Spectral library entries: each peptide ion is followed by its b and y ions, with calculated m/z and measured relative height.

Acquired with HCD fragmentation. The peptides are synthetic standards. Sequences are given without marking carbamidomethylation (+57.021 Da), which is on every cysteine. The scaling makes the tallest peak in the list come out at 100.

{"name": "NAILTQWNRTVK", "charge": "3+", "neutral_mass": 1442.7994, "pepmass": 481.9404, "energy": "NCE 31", "msms": [[147.113, 29, "y1"], [186.087, 30, "b2"], [246.181, 4, "y2"], [299.171, 16, "b3"], [347.229, 2, "y3"], [402.230, 4, "y6++"], [466.259, 13, "y7++"], [503.330, 3, "y4"], [516.783, 58, "y8++"], [549.296, 1, "b9++"], [573.325, 100, "y9++"], [617.373, 10, "y5"], [629.867, 53, "y10++"], [641.362, 2, "b6"], [649.354, 2, "b11++"], [665.385, 14, "y11++"], [803.452, 21, "y6"], [931.511, 11, "y7"], [1032.558, 15, "y8"], [1145.643, 2, "y9"]]}

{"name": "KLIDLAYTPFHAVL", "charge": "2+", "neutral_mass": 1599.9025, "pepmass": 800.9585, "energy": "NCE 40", "msms": [[132.102, 11, "y1"], [231.170, 6, "y2"], [242.186, 70, "b2"], [302.207, 2, "y3"], [355.270, 100, "b3"], [439.266, 81, "y4"], [459.768, 5, "b8++"], [470.297, 61, "b4"], [583.381, 31, "b5"], [586.335, 7, "y5"], [650.358, 11, "b11++"], [654.419, 45, "b6"], [683.388, 41, "y6"], [685.877, 4, "b12++"], [784.435, 15, "y7"], [817.482, 34, "b7"], [918.529, 59, "b8"], [947.499, 5, "y8"], [1015.582, 8, "b9"], [1018.536, 6, "y9"], [1131.620, 5, "y10"], [1162.651, 53, "b10"], [1246.647, 5, "y11"]]}

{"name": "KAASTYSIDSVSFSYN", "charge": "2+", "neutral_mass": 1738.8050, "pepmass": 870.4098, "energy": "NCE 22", "msms": [[133.061, 38, "y1"], [200.139, 2, "b2"], [271.176, 7, "b3"], [296.124, 100, "y2"], [358.208, 6, "b4"], [383.156, 60, "y3"], [459.256, 6, "b5"], [512.751, 2, "b10++"], [530.225, 29, "y4"], [562.285, 4, "b11++"], [605.801, 11, "b12++"], [617.257, 60, "y5"], [622.320, 26, "b6"], [679.335, 4, "b13++"], [709.352, 13, "b7"], [716.325, 7, "y6"], [722.851, 24, "b14++"], [803.357, 7, "y7"], [822.436, 39, "b8"], [918.384, 14, "y8"], [937.463, 18, "b9"], [1024.495, 11, "b10"], [1031.468, 4, "y9"], [1118.500, 7, "y10"], [1123.563, 69, "b11"], [1210.595, 27, "b12"], [1357.663, 31, "b13"], [1444.695, 28, "b14"], [1607.759, 3, "b15"]]}